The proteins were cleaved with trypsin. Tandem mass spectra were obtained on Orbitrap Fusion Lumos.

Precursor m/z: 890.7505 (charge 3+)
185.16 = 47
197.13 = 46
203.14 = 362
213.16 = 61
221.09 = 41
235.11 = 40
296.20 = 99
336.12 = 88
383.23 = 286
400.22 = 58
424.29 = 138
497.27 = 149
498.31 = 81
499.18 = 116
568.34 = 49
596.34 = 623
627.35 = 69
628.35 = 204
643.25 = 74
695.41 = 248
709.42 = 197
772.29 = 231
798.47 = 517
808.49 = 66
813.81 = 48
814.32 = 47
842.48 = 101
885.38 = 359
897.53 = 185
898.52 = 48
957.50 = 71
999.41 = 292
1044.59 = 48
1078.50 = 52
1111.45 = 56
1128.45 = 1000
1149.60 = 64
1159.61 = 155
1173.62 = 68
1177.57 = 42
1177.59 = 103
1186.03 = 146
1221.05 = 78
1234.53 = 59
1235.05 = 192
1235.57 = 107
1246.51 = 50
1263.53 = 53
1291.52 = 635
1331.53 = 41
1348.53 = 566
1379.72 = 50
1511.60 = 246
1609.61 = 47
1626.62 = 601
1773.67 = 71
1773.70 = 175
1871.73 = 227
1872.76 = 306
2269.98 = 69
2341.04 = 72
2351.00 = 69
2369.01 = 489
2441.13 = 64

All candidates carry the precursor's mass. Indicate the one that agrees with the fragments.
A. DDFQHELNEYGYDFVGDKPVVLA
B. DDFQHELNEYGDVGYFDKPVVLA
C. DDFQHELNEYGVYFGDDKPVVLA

(A)
Totals of matched b and y ions: 21 for A, 12 for B and 12 for C.

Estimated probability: 99%
Assignments:
- 1128.45: b9
- 1291.52: b10
- 1626.62: b13
- 1348.53: b11
- 798.47: y8
- 2369.01: b20
- 203.14: y2
- 885.38: b7
- 1872.76: b15
- 999.41: b8
- 1511.60: b12
- 772.29: b6
- 897.53: y9
- 1773.70: b14
- 1159.61: y11
- 424.29: KPVV internal
- 499.18: YGYD internal
- 296.20: PVV internal
- 336.12: GYD internal
- 643.25: b5
- 2351.00: b20-H2O
- 2269.98: b19
- 213.16: VL internal
- 1234.53: b21 2+
- 400.22: VGDK internal
- 1379.72: y13
- 1044.59: y10
- 813.81: b13 2+
- 1609.61: b13-NH3
- 185.16: VL-CO internal
- 197.13: PV internal
- 221.09: YG internal
- 1331.53: b11-NH3